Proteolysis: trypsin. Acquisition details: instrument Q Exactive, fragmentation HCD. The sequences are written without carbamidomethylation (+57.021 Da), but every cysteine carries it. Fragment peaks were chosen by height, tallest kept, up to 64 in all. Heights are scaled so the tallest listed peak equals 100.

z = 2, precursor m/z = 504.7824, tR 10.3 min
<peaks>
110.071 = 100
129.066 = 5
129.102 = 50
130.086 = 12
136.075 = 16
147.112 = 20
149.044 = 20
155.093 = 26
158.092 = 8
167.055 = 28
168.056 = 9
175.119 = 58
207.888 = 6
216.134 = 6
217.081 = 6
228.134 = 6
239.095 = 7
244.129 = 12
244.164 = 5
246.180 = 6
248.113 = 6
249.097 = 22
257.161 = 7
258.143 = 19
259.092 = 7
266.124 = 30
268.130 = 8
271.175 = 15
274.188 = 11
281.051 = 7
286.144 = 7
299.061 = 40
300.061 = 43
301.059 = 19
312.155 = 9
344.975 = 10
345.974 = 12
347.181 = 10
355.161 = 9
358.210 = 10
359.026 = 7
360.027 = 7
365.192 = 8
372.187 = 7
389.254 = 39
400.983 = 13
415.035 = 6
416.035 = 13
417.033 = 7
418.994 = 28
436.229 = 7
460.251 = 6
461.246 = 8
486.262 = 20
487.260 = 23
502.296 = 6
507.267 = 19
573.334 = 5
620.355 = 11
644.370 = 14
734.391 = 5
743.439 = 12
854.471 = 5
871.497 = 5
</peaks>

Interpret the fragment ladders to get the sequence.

With m/z 504.7824 and charge 2+, the precursor has a neutral mass of 1007.550 Da.

y ions read from the C-terminal end; the starting point is water plus a proton (19.018):
y1 147.112: +128.094 = K
y(n) 502.296: +355.184 = a gap, left open
y(n) 573.334: +71.038 = A
y(n) 644.370: +71.036 = A
y(n) 743.439: +99.069 = V
y(n) 871.497: +128.058 = Q
From: last y ion; to: whole peptide (MH+); difference: 137.06 = H

b series, read from the N-terminus, starting from a proton (1.007):
b2 266.124: +265.117 = perhaps H + Q (order unknown)
b3 365.192: +99.068 = V
b4 436.229: +71.037 = A
b5 507.267: +71.038 = A
b6 620.355: +113.088 = L/I
b7 734.391: +114.036 = N
Difference between MH+ less water and the last b ion: 256.16 = perhaps K + Q (order unknown)

Across the two ladders, b 734.391 to the complement of y 147.112: 128.06 = Q

For the matched peptide, HQVAALNQK, the calculated mass is 1007.551 Da. These steps cannot tell L from I.

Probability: 99%
Fragment ions: 110.071 -> Imm-H, 129.102 -> y1-H2O, 266.124 -> b2, 249.097 -> b2-NH3, 147.112 -> y1, 507.267 -> b5, 258.143 -> y2-NH3, 644.370 -> y6, 130.086 -> y1-NH3, 743.439 -> y7, 620.355 -> b6, 347.181 -> b3-H2O, 365.192 -> b3, 257.161 -> y2-H2O, 436.229 -> b4, 372.187 -> y3-NH3, 248.113 -> b2-H2O, 502.296 -> y4, 871.497 -> y8, 854.471 -> y8-NH3, 573.334 -> y5, 734.391 -> b7